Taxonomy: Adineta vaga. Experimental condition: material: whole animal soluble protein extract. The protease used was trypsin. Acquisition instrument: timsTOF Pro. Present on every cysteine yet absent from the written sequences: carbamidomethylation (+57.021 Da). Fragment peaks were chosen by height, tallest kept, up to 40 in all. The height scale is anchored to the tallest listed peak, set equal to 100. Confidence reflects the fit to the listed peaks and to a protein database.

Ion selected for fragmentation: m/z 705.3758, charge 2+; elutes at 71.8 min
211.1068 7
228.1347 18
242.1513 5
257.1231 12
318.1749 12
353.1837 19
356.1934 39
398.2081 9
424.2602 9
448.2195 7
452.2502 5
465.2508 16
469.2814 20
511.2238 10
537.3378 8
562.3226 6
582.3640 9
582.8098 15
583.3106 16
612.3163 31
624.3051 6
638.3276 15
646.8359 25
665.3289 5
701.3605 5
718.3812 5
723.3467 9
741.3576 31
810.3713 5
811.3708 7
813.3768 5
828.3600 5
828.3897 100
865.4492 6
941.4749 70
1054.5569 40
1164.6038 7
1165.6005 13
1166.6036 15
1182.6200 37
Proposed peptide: VQQLLSEFFNGK
Chance of being right: 0.99
Other possibilities: nothing close
Mods: none; Monoisotopic mass: 1408.7351 Da; Backbone bonds with an ion: 8 of 11; Precursor neutral mass: 1408.737 Da
Interpreted peaks:
211.1068,b2-17
228.1347,b2
242.1513,QL internal
257.1231,QQ internal
318.1749,y3
356.1934,b3
448.2195,y4-17
452.2502,b4-17
465.2508,y4
469.2814,b4
511.2238,SEFF internal
582.3640,b5
582.8098,y10-18(2+)
583.3106,y10-18(2+) isotope
612.3163,y5
646.8359,y11-18(2+)
723.3467,y6-18
741.3576,y6
810.3713,y7-18
811.3708,y7-17
828.3897,y7
941.4749,y8
1054.5569,y9
1164.6038,y10-18
1165.6005,y10-17
1166.6036,y10-17 isotope
1182.6200,y10